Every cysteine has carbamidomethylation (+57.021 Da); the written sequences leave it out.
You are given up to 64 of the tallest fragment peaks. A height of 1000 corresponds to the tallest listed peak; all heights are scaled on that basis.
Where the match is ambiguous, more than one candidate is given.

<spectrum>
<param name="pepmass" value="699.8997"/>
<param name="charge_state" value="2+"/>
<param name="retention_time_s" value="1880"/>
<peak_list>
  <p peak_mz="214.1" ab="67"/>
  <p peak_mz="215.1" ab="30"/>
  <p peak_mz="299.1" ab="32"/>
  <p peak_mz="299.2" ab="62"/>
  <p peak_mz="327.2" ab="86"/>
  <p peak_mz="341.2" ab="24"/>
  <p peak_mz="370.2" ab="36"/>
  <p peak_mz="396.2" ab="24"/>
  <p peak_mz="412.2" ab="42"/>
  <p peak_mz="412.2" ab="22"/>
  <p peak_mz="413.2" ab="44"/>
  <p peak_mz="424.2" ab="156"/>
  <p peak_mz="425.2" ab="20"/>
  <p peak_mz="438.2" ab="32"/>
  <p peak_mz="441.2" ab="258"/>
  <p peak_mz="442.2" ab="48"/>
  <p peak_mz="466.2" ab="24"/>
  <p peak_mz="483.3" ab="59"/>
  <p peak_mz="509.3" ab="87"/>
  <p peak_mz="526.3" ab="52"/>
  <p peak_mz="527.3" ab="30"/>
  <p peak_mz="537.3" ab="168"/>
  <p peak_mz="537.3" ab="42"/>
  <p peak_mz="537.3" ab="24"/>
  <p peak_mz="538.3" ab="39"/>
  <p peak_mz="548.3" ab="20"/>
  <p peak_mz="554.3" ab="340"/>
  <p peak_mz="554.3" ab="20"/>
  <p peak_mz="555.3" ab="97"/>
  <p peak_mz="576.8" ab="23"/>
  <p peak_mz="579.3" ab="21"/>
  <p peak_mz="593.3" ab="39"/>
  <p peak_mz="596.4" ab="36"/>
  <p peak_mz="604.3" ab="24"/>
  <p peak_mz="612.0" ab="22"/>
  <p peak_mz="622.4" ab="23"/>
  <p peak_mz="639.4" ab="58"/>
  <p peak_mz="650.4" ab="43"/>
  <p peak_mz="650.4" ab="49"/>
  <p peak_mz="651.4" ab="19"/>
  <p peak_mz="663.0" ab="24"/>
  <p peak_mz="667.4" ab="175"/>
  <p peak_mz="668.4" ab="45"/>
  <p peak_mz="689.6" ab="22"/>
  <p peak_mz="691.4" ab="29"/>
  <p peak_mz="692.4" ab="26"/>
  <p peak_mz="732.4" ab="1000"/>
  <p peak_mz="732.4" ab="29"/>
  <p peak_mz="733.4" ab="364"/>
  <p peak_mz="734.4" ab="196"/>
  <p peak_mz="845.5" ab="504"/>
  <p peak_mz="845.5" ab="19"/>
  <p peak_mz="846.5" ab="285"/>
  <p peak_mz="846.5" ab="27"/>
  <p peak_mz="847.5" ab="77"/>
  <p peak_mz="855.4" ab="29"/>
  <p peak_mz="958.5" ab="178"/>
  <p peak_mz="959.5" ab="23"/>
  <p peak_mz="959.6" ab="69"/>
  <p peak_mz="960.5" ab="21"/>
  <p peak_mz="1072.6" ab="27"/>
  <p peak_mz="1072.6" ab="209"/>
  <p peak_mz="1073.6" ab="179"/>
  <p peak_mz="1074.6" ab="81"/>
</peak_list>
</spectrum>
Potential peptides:
1) AAAINIIPSTTGAAK	90%
Formula: C61H107N17O20; Theoretical neutral mass: 1397.7878 Da; Precursor mass error: -2.1 ppm; Explained intensity: 64%; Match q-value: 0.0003; Protein: Glyceraldehyde-3-phosphate dehydrogenase (gapC, Q43311); Protein positions: 216-230; Stretches of unproven order: P8-S9, T10-K15
Labelled peaks:
  548.3 y6
  732.4 y8
  845.5 y9
  958.5 y10
  1072.6 y11
  593.3 y12++
  214.1 b3
  327.2 b4
  441.2 b5
  554.3 b6
  667.4 b7
  424.2 b5-NH3
  537.3 b6-NH3
  650.4 b7-NH3
  299.2 a4
  413.2 a5
  526.3 a6
  639.4 a7
  425.2 b5-NH3 M+1
  442.2 b5 M+1
  651.4 b7-NH3 M+1
  668.4 b7 M+1
  959.5 y10 M+1
  1073.6 y11 M+1

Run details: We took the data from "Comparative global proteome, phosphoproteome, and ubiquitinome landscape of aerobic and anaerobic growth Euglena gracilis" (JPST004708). The sample derives from Euglena gracilis. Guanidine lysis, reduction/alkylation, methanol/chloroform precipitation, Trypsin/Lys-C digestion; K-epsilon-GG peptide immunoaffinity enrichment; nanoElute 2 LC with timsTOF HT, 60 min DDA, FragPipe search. Recorded for this sample: strain: NIES-48; material: cells; treatment: anaerobic (sealed, dark, no shaking, 2 days); medium: nitrogen-free modified Cramer-Myers medium pH 3.5; extract: K-epsilon-GG ubiquitin remnant peptide enrichment; method: timsTOF HT, 60 min gradient, DDA. The peptides come from proteins digested with trypsin. The fragment scans are low resolution (about ±0.5 m/z).